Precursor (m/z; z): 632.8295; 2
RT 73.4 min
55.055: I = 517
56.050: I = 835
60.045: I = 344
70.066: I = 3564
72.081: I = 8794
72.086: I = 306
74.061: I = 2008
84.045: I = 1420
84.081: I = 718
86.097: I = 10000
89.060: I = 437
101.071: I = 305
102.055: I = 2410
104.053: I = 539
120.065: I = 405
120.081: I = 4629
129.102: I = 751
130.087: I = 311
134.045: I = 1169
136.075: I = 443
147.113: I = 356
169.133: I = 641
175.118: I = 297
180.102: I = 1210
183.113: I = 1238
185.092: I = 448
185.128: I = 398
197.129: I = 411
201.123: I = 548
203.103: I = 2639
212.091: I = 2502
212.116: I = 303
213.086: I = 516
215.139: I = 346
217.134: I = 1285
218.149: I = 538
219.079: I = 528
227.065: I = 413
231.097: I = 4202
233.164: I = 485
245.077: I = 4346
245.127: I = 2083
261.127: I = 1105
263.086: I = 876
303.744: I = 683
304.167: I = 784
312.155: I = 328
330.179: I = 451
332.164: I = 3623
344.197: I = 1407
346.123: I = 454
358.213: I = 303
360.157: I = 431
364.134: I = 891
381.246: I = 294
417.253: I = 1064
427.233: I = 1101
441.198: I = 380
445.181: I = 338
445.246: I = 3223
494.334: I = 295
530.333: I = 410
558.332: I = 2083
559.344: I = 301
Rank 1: IM(ox)ALLPFVTED (99%)
PTMs: oxidation on M2 | Formula: C58H93N11O18S | Theoretical neutral mass: 1263.6421 Da | Precursor mass error: +1.9 ppm | Cleavages seen: 7 of 10 | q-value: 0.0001 | Measured neutral mass: 1263.644 Da | Order taken from the database: I1-M2, P6-V8
Fragment matches:
| m/z | ion |
|---|---|
| 70.066 | Imm-P |
| 72.081 | Imm-V |
| 74.061 | Imm-T |
| 84.045 | Imm-E-H2O |
| 86.097 | Imm-L/I |
| 102.055 | Imm-E |
| 104.053 | Imm-M |
| 120.081 | Imm-F |
| 134.045 | y(1) |
| 183.113 | int VT-H2O |
| 185.128 | int AL |
| 197.129 | b(2)-CH4SO |
| 201.123 | int VT |
| 203.103 | int TE-CO |
| 213.086 | int TE-H2O |
| 217.134 | int PF-CO |
| 219.079 | int M(ox)A |
| 231.097 | int TE |
| 245.077 | y(2)-H2O |
| 245.127 | int PF |
| 261.127 | b(2) |
| 263.086 | y(2) |
| 304.167 | a(3) |
| 332.164 | b(3) |
| 344.197 | int PFV |
| 346.123 | y(3)-H2O |
| 358.213 | int LPF |
| 364.134 | y(3) |
| 417.253 | a(4) |
| 427.233 | b(4)-H2O |
| 445.246 | b(4) |
| 494.334 | b(5)-CH4SO |
| 530.333 | a(5) |
| 558.332 | b(5) |

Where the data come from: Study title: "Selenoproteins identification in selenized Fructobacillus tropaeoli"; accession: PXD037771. This sample is of Fructobacillus tropaeoli origin. Conditions of this sample: strain: CRL 2034; material: cell-free extract; medium: MRSf; time: 24 h growth; extract: size-exclusion chromatography selenium peak fraction, trypsin digest. Digest: trypsin. Which instrument and fragmentation? Q Exactive HF and HCD.